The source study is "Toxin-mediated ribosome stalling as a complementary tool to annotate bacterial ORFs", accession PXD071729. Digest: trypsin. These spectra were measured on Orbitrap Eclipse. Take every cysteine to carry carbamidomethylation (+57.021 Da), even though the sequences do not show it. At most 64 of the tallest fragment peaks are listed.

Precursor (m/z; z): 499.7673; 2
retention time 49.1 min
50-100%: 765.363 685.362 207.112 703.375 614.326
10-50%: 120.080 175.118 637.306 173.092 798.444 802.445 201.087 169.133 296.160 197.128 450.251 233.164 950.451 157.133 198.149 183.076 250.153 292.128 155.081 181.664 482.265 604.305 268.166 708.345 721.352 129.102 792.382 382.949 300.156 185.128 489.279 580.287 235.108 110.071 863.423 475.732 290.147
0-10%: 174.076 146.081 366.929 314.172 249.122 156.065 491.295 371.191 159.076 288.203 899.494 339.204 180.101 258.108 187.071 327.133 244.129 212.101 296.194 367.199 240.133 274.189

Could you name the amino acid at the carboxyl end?
Arginine (R).

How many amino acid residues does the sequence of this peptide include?
Length: 9 residues.

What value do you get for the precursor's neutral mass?
Using (m/z − 1.00728) × 2, the mass is 997.520 Da.

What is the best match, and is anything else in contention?
EALADPNLR
Posterior probability: 0.99

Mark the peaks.
y1 +R 175.118, y2 +L 288.203, y4²⁺ +PN 250.153, y5 +D 614.326, y6 +A 685.362, y7 +L 798.444, b2 +EA 201.087, b3 +L 314.172, b2-H2O 183.076, b3-H2O 296.160, b4-H2O 367.199, a2 173.092, int. LAD 300.156, int. DPN 327.133, int. ALAD 371.191
Likely interfering peptide: LFEGVSAASSKEDR (3+, m/z 499.25): y2 290.147, y6 721.352, y7 792.382, y8 863.423, y9 950.451